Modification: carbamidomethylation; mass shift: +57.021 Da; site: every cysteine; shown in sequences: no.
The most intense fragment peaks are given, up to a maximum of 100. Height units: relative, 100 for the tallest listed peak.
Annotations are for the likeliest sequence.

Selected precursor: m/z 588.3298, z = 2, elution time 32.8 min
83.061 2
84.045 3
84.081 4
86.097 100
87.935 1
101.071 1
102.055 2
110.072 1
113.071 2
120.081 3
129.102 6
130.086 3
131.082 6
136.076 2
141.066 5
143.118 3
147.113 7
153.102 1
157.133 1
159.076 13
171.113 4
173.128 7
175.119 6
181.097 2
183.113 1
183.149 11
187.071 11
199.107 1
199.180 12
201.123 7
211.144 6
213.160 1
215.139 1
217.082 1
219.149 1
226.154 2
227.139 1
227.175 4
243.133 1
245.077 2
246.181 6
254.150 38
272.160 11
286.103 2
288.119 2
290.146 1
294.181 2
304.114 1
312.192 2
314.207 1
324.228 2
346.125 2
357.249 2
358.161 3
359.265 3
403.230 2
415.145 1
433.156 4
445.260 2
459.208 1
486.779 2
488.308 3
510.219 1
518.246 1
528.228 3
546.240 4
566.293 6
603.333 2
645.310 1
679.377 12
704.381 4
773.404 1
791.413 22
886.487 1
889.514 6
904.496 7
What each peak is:
147.11 → y_1
246.18 → y_2
359.27 → y_3
488.31 → y_4
603.33 → y_5
704.38 → y_6
791.41 → y_7
904.50 → y_8
159.08 → b_2
272.16 → b_3
129.10 → y_1-H2O
130.09 → y_1-NH3
773.40 → y_7-H2O
886.49 → y_8-H2O
141.07 → b_2-H2O
254.15 → b_3-H2O
131.08 → a_2
173.13 → internal SL-CO
183.11 → internal SL-H2O
199.18 → internal LL-CO
201.12 → internal SL
213.16 → internal LV
215.14 → internal EL-CO
217.08 → internal TD
227.18 → internal LL
243.13 → internal EL
245.08 → internal DE
286.10 → internal STD-H2O
304.11 → internal STD
314.21 → internal SLL
346.13 → internal TDE
358.16 → internal DEL
433.16 → internal STDE
459.21 → internal TDEL
84.05 → immonium E-H2O
84.08 → immonium K-NH3
86.10 → immonium L/I
102.06 → immonium E
Suggested sequence: ASLLSTDELVK
Confidence in the match: 0.99
PTMs: none
Error: +0.4 ppm
Explained intensity: 72%
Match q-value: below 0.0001
Order taken from the database: A1-S2

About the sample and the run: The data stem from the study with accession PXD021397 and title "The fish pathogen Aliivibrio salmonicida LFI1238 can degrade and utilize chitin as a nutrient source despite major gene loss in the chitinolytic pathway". Sample species: Aliivibrio salmonicida LFI1238. Conditions of this sample: strain: LFI1238; medium: minimal medium with 1% beta-chitin as sole carbon source; time: mid-exponential phase. Digestion protease: trypsin. Tandem mass spectra were obtained on Q Exactive by means of HCD fragmentation.